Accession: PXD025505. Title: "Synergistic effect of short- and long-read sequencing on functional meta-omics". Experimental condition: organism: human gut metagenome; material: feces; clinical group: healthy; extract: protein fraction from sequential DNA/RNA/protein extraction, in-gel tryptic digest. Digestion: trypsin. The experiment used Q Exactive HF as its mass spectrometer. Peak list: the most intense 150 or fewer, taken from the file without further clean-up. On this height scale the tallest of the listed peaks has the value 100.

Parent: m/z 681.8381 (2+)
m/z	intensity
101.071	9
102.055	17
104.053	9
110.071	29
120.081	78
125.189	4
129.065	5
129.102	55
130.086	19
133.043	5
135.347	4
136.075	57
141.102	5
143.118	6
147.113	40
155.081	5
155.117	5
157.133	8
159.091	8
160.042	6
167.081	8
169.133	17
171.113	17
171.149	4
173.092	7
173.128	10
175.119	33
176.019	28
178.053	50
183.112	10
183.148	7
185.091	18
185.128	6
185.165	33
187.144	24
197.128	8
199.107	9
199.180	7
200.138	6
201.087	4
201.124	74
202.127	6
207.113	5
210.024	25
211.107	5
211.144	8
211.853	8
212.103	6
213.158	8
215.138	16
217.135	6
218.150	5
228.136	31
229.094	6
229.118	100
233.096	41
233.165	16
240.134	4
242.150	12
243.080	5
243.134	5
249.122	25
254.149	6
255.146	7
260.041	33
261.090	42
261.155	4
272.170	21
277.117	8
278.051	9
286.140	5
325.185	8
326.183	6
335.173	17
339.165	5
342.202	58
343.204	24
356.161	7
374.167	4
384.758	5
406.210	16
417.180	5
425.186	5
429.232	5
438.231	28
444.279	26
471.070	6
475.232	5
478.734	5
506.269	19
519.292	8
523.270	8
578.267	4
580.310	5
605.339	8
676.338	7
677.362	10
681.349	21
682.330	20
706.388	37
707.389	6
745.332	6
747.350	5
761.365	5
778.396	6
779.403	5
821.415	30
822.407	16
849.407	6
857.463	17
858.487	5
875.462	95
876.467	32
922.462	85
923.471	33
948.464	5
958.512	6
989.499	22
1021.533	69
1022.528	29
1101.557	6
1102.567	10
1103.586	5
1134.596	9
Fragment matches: 147.11 y1 +K, 335.17 y3 +GM, 406.21 y4 +A, 519.29 y5 +L, 677.36 y7 +SA, 778.40 y8 +T, 875.46 y9 +P, 438.23 y9²⁺, 989.50 y10 +N, 1102.57 y11 +L, 261.09 b2 +EM, 374.17 b3 +L, 129.10 y1-H2O, 130.09 y1-NH3, 857.46 y9-H2O, 429.23 y9-H2O²⁺, 243.08 b2-H2O, 356.16 b3-H2O, 102.06 a1, 233.10 a2, 242.15 LAG internal, 286.14 PTS internal, 325.19 LNP internal, 104.05 imm. M, 779.40 y8 iso1, 876.47 y9 iso1
Interpretation: EMLNPTSALAGMK - high
Calculated monoisotopic mass: 1361.6683 Da
Matched intensity: 25%
Cleavages seen: 9 of 12
Precursor neutral mass: 1361.662 Da
Stretches of unproven order: E1-M2, S7-A8, G11-M12